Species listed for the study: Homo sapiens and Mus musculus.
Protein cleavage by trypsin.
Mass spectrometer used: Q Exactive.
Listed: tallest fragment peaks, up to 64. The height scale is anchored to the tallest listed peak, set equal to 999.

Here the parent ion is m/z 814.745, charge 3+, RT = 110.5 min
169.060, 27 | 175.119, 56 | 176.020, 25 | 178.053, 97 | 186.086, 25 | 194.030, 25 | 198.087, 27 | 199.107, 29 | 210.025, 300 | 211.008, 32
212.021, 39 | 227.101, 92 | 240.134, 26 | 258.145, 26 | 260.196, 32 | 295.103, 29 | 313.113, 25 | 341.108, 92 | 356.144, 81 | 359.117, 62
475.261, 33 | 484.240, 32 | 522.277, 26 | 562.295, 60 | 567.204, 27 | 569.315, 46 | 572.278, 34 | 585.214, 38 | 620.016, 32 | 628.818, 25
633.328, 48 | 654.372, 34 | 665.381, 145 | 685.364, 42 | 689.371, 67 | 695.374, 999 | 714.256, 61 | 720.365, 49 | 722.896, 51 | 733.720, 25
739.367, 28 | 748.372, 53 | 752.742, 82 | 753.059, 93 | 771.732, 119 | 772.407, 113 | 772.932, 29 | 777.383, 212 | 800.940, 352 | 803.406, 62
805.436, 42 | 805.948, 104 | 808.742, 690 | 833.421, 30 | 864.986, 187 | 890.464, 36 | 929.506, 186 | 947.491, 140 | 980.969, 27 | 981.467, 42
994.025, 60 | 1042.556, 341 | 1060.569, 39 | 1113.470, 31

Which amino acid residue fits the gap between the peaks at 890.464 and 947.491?
A difference of 57.027 is observed; it matches glycine (G), residue mass 57.021.

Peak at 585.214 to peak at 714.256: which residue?
Gap 129.042: glutamate (E), residue mass 129.043.

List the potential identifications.
* EGGDPEEKGVDRLLGLGSASGSVGR (99%)

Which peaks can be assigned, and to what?
b2-H2O = 169.06; y1 = 175.12; int(PE-CO) = 199.11; int(PE) = 227.10; int(EK-H2O) = 240.13; int(EK) = 258.15; b4-H2O = 341.11; int(PEE) = 356.14; b4 = 359.12; y5 = 475.26; int(PEEK) = 484.24; y12-NH3²⁺ = 522.28; y6 = 562.30; b6-H2O = 567.20; b6 = 585.21; y7 = 633.33; y14²⁺ = 665.38; b7 = 714.26; y8 = 720.37; y15²⁺ = 722.90; y22³⁺ = 733.72; b14-H2O²⁺ = 739.37; b14²⁺ = 748.37; y24³⁺ = 771.73; y9 = 777.38; y17²⁺ = 800.94; precursor-H2O³⁺ = 808.74; b16²⁺ = 833.42; y18²⁺ = 864.99; y10 = 890.46; y19²⁺ = 929.51; y11 = 947.49; y20²⁺ = 994.03; y21²⁺ = 1042.56; y12 = 1060.57; b11 = 1113.47